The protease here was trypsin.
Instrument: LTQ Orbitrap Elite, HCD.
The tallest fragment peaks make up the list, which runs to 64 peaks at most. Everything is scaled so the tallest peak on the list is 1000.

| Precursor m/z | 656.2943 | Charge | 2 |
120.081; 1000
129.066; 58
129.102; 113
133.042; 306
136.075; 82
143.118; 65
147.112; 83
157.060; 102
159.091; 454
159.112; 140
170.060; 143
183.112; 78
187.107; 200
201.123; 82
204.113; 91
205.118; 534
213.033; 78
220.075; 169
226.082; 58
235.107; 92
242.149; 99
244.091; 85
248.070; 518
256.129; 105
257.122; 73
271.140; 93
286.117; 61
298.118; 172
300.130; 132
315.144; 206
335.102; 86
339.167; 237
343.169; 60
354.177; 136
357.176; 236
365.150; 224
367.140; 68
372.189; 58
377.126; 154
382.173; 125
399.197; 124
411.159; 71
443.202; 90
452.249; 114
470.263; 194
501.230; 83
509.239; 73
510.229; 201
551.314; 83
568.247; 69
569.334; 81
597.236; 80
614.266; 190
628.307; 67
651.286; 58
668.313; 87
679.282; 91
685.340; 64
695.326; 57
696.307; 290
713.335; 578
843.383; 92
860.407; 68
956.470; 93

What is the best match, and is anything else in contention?
WQQGNVFSC[+57.0215]SV (99%)

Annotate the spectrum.
205.12 -> y2; 365.15 -> y3; 315.14 -> b2; 443.20 -> b3; 614.27 -> b5; 713.34 -> b6; 860.41 -> b7; 187.11 -> y2-18; 298.12 -> b2-17; 597.24 -> b5-17; 695.33 -> b6-18; 696.31 -> b6-17; 843.38 -> b7-17; 685.34 -> a6; 220.08 -> int. SC[+57.0215]-28; 235.11 -> int. FS; 248.07 -> int. SC[+57.0215]; 257.12 -> int. QQ; 271.14 -> int. GNV; 300.13 -> int. QGN; 335.10 -> int. SC[+57.0215]S; 399.20 -> int. QGNV; 120.08 -> imm. F; 133.04 -> imm. C(cam); 159.09 -> imm. W

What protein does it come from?
Immunoglobulin gamma-1 heavy chain (P0DOX5), residues 419 to 429; it is shared, with other genes numbering 2.

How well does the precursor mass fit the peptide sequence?
The theoretical m/z is 656.2930, which gives an error of +2.0 ppm.

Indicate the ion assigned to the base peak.
The ion imm. F gives the peak at m/z 120.081; it corresponds to the immonium ion of phenylalanine.